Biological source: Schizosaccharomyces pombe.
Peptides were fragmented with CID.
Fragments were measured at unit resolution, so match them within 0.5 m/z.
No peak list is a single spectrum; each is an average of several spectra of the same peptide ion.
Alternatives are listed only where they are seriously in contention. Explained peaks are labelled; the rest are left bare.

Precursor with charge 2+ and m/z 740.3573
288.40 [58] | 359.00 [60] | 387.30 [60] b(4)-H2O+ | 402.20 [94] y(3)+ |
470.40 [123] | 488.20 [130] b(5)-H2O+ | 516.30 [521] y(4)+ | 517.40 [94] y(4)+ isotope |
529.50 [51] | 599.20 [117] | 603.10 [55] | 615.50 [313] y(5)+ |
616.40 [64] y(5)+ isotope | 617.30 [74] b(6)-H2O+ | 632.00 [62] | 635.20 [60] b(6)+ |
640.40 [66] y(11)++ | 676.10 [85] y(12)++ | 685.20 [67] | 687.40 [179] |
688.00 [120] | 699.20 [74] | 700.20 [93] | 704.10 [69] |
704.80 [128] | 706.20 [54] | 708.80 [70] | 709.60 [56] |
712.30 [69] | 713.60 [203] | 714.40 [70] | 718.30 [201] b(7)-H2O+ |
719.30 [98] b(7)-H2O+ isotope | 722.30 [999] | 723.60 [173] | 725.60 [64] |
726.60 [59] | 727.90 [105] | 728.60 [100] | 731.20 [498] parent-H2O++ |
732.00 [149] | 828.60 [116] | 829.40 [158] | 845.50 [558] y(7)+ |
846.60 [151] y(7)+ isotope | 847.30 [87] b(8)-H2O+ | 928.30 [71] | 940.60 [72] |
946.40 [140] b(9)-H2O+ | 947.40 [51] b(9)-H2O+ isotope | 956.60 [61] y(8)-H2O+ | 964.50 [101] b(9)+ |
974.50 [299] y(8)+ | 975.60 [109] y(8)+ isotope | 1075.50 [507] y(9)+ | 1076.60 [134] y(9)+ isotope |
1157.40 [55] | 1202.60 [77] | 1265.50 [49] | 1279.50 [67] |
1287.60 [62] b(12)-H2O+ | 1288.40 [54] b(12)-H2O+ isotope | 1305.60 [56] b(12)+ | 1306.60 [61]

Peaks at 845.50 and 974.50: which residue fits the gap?
The separation is 129.00, consistent with glutamate (E) at residue mass 129.04.

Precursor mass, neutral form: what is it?
Result 1478.700 Da; calc: (m/z − 1.00728) × 2.

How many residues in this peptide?
Length: 13 residues.

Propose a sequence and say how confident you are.
EAGFTETEVNNLR (very high, 99%)

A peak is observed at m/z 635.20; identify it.
m/z 635.20 is assigned as b(6)+, that is, the first 6 residues (EAGFTE), charge 1+.